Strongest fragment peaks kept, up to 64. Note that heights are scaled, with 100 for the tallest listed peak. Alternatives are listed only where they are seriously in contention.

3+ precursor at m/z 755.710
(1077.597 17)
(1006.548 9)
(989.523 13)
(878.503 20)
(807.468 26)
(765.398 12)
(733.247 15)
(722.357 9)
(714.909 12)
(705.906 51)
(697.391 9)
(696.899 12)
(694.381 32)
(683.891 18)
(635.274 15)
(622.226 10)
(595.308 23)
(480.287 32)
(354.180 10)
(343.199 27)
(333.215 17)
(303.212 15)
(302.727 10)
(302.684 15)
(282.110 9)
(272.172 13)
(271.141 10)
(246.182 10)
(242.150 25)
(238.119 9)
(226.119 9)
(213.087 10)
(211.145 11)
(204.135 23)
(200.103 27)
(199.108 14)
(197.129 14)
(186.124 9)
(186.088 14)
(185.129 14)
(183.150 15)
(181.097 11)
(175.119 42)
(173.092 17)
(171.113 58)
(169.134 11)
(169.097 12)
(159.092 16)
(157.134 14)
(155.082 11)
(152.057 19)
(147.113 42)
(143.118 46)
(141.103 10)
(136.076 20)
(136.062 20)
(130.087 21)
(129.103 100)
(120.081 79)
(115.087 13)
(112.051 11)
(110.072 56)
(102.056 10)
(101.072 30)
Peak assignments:
147.113: y1
246.182: y2
333.215: y3
480.287: y4
595.308: y5
694.381: y6
807.468: y7
878.503: y8
1006.548: y9
1077.597: y10
171.113: b2
242.150: b3
343.199: b4
129.103: y1-H2O
130.087: y1-NH3
989.523: y9-NH3
714.909: y14-H2O 2+
143.118: a2
226.119: int PAG
271.141: int AQA
354.180: int PAGQ
101.072: imm. Q
120.081: imm. F
Putative peptide: AVATPDS[Phospho]PAGQIAQALVDFSVK, probability 95%
Modifications: phosphorylation on S7; Chemical formula: C97H158N25O35P; Calculated monoisotopic mass: 2264.1090 Da; Intensity explained: 50%; Bonds covered: 13 of 21; Order taken from the database: A1-V2, P5-I12

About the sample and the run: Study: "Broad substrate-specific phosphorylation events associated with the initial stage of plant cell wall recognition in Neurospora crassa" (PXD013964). Sample: Neurospora crassa. Conditions of this sample: strain: FGSC 2489; genotype: wild type; medium: Vogel's salts, pre-grown on 2% sucrose; treatment: D-glucose; dose: 2 mM; time: 2 minute; extract: IMAC phosphopeptide enrichment. MS used: Q Exactive.